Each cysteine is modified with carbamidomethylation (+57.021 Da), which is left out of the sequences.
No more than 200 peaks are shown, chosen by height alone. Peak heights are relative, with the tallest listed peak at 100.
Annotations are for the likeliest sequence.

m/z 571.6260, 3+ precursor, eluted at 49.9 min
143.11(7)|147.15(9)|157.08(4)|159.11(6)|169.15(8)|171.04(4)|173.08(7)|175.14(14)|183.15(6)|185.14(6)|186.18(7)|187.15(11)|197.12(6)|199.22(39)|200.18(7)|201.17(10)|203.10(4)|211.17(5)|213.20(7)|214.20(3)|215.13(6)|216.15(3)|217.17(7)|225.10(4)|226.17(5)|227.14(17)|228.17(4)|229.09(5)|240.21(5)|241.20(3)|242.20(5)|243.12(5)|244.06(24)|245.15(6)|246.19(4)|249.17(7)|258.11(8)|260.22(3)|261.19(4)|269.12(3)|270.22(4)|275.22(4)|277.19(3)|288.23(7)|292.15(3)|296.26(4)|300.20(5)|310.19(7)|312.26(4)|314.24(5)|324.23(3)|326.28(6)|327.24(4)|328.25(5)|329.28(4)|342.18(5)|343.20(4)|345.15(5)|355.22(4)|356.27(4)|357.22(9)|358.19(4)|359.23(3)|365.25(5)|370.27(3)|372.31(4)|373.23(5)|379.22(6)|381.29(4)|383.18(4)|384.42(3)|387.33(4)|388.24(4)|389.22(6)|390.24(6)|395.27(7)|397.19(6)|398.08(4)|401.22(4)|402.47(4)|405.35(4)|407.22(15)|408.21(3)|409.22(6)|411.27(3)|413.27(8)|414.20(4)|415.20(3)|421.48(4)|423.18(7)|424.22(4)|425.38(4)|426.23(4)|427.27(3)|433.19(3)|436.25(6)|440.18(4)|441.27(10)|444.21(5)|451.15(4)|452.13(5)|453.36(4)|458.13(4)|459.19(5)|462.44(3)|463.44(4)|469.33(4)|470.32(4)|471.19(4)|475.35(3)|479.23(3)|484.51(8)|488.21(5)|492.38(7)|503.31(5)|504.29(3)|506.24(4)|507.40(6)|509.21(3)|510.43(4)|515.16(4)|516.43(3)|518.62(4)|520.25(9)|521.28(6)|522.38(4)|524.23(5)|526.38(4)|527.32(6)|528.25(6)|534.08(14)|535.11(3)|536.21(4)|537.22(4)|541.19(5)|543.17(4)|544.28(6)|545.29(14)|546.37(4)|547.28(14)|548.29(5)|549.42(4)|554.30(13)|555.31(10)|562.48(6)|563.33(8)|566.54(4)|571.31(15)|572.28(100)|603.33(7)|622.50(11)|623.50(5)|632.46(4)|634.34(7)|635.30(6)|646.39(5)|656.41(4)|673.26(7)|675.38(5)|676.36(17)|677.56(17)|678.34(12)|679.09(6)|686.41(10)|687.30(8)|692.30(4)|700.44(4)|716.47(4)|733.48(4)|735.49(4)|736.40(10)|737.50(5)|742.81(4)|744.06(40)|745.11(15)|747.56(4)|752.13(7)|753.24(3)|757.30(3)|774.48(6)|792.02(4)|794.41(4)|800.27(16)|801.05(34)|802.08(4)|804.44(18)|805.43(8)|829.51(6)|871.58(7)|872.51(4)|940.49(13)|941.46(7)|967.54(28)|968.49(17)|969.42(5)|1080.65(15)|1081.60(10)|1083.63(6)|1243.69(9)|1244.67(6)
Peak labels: y1 at 175.14, y4 at 547.28, y5 at 676.36, y6 at 804.44, y7 at 967.54, y7++ at 484.51, y8 at 1080.65, y9 at 1243.69, y9++ at 622.50, y10++ at 686.41, y11++ at 744.06, y12++ at 800.27, y12+++ at 534.08, b2 at 227.14, b3 at 342.18, b4 at 470.32, b3-H2O at 324.23, a2 at 199.22, a3 at 314.24, Imm-W at 159.11, y4 isotope at 548.29, y6 isotope at 805.43, y7 isotope at 968.49, y8 isotope at 1081.60, y9 isotope at 1244.67
Hits:
1) ILDQYLYKEGWER [99%]
Bonds covered: 10 of 12; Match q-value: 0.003; Organism: Homo sapiens; Precursor neutral mass: 1711.856 Da; Order not shown by the fragments: G10-E12

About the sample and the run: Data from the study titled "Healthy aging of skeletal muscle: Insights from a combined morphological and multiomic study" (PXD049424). The sample comes from Homo sapiens. Label-free proteomic profiling of healthy human skeletal muscle biopsies from two groups, to describe molecular differences in muscle under physiological conditions. The proteomes of the two groups were compared as part of a combined morphological, transcriptomic and proteomic study. Sample conditions: material: skeletal muscle biopsy; clinical group: healthy (no neuromuscular disorder); extract: whole tissue protein lysate, tryptic digest. enzyme=trypsin. Fragment spectra were generated by HCD and measured on Orbitrap Fusion Lumos. Expect fragment mass errors of up to 0.5 m/z.